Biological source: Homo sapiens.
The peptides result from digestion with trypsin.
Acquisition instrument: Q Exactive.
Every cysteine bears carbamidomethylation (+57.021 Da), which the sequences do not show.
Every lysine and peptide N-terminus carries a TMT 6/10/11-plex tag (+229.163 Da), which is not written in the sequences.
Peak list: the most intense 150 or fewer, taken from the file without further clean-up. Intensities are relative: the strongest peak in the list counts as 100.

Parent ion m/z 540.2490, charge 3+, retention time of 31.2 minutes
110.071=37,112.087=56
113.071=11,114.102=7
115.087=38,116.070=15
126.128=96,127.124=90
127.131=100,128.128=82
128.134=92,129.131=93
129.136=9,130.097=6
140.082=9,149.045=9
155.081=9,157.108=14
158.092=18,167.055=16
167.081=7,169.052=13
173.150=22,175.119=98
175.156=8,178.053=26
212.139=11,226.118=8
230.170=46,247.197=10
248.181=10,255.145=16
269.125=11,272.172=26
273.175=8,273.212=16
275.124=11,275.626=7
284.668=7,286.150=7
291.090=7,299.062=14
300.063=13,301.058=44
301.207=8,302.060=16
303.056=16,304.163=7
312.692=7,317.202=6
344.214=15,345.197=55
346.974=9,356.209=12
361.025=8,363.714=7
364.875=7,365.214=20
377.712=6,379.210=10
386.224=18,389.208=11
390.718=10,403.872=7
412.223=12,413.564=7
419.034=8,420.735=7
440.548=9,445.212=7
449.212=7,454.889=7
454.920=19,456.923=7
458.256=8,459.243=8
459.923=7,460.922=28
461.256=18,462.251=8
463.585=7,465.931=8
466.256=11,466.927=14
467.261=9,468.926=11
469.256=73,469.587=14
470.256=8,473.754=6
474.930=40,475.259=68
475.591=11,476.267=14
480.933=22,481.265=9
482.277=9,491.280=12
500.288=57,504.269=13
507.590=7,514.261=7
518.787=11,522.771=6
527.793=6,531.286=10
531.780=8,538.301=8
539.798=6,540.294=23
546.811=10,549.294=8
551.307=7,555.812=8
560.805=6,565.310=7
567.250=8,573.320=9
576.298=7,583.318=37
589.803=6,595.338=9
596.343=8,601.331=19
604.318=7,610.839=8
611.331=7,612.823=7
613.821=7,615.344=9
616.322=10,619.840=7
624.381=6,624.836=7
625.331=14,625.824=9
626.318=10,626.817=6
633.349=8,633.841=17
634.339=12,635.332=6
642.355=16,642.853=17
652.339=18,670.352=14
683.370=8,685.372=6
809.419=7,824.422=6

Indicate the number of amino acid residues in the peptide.
10 residues in total.

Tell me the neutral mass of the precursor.
1617.725 Da, found by subtracting 1.00728 from the m/z and multiplying the difference by 3.

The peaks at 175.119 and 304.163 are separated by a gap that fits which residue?
The gap comes to 129.044. The residue that fits is glutamate (E), residue mass 129.043.

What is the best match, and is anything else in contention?
DNRRS[Phospho]PS[Phospho]LER (99%)

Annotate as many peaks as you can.
| m/z | ion |
|---|---|
| 175.119 | y1 |
| 304.163 | y2 |
| 345.197 | b1 |
| 459.243 | b2 |
| 615.344 | b3 |
| 386.224 | b4²⁺ |
| 157.108 | y1-H2O |
| 158.092 | y1-NH3 |
| 286.150 | y2-H2O |
| 583.318 | y5-H3PO4 |
| 377.712 | b4-NH3²⁺ |
| 420.735 | b5-H3PO4²⁺ |
| 469.256 | b6-H3PO4²⁺ |
| 317.202 | a1 |
| 507.590 | prec-H3PO4³⁺ |
| 112.087 | imm. R-NH3 |
| 230.170 | tag ion |
| 126.128 | reporter ion |
| 127.124 | reporter ion |
| 127.131 | reporter ion |
| 128.128 | reporter ion |
| 128.134 | reporter ion |
| 129.131 | reporter ion |
| 129.136 | reporter ion |

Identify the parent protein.
Ribonuclease 3 (DROSHA, Q9NRR4), residues 296 to 305.

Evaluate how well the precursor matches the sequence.
The deviation from the calculated m/z of 540.2482 is +1.4 ppm.